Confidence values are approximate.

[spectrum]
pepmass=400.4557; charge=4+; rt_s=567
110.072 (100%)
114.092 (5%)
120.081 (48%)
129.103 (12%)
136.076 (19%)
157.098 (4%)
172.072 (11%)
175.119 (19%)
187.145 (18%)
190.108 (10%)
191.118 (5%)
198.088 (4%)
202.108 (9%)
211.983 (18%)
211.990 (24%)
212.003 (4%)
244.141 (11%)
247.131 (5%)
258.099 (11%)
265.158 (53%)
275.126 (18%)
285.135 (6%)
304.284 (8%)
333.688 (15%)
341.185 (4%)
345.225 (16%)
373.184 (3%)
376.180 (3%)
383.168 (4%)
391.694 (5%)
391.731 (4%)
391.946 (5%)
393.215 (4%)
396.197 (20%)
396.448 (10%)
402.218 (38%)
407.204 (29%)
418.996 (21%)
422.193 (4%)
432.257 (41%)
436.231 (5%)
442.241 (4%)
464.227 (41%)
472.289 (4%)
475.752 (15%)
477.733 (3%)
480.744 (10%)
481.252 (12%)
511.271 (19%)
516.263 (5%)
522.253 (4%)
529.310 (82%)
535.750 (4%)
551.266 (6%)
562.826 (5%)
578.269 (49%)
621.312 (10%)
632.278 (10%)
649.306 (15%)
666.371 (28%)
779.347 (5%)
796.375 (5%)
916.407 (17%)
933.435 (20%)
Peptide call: RSYGNAFHHPSAVR (almost certain)
Calculated mass: 1597.7862 Da | Backbone bonds with an ion: 11 of 13 | From protein: Forkhead box protein N2 (FOXN2, P32314) | Residues: 272-285 | Stretches of unproven order: R1-S2, A12-V13
Peak annotations: 110.072 is imm H, 120.081 is imm F, 136.076 is imm Y, 172.072 is internal GN, 175.119 is y1, 244.141 is b2, 247.131 is internal HH-CO, 265.158 is y5 2+, 275.126 is internal HH, 285.135 is internal FH, 333.688 is y6 2+, 341.185 is y9 3+, 345.225 is y3, 393.215 is y7-H2O 2+, 396.197 is precursor-NH3 4+, 396.448 is precursor-NH3 4+ iso1, 402.218 is y7 2+, 407.204 is b3, 422.193 is internal FHH, 432.257 is y4, 436.231 is a4, 464.227 is b4, 475.752 is y8 2+, 511.271 is y9 2+, 529.310 is y5, 535.750 is b9 2+, 578.269 is b5, 621.312 is a6, 632.278 is b6-NH3, 649.306 is b6, 666.371 is y6, 779.347 is b7-NH3, 796.375 is b7, 916.407 is b8-NH3, 933.435 is b8

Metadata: The origin of the sample is Homo sapiens. Protease: trypsin. Fragmentation: HCD.